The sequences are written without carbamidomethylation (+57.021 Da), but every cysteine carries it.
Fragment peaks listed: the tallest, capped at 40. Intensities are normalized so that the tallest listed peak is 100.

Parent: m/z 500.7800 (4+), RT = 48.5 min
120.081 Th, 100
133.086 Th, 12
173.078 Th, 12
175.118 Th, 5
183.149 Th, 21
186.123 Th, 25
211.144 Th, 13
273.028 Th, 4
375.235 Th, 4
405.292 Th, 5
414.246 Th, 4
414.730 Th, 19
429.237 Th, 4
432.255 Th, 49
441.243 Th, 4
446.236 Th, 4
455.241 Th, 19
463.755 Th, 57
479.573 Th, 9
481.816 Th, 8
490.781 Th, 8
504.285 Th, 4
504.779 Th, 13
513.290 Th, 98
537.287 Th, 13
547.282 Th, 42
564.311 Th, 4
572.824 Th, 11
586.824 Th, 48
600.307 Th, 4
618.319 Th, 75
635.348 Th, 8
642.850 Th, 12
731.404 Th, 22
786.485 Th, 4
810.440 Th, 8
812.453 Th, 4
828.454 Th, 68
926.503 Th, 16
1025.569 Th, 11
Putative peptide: KERPTSLNVFPLADGTVR - 90%
Mods: none
Theoretical neutral mass: 1999.0851 Da
Mass error: +2.9 ppm
Matched intensity: 85%
Bond coverage: 11 of 17
Source protein: C-Jun-amino-terminal kinase-interacting protein 3 (MAPK8IP3, Q9UPT6)
Species: Homo sapiens
Neutral mass: 1999.091 Da
Residues the ladder does not order: K1-R3, P4-L7, T16-V17
Annotated peaks:
120.081 Th, 100 = Imm-F
133.086 Th, 12 = ?
173.078 Th, 12 = ?
175.118 Th, 5 = y1
183.149 Th, 21 = internal PL-28
186.123 Th, 25 = ?
211.144 Th, 13 = internal PL
273.028 Th, 4 = ?
375.235 Th, 4 = y3
405.292 Th, 5 = ?
414.246 Th, 4 = b3
414.730 Th, 19 = y8^2
429.237 Th, 4 = ?
432.255 Th, 49 = y4
441.243 Th, 4 = ?
446.236 Th, 4 = ?
455.241 Th, 19 = b8-17^2
463.755 Th, 57 = b8^2
479.573 Th, 9 = ?
481.816 Th, 8 = ?
490.781 Th, 8 = ?
504.285 Th, 4 = b9-18^2
504.779 Th, 13 = b9-17^2
513.290 Th, 98 = b9^2
537.287 Th, 13 = ?
547.282 Th, 42 = y5
564.311 Th, 4 = ?
572.824 Th, 11 = ?
586.824 Th, 48 = b10^2
600.307 Th, 4 = y6-18
618.319 Th, 75 = y6
635.348 Th, 8 = b11^2
642.850 Th, 12 = y12-17^2
731.404 Th, 22 = y7
786.485 Th, 4 = ?
810.440 Th, 8 = y8-18
812.453 Th, 4 = b7
828.454 Th, 68 = y8
926.503 Th, 16 = b8
1025.569 Th, 11 = b9

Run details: The biological source of the sample is Homo sapiens. The sample was digested using trypsin. MS2 fragmentation method: HCD.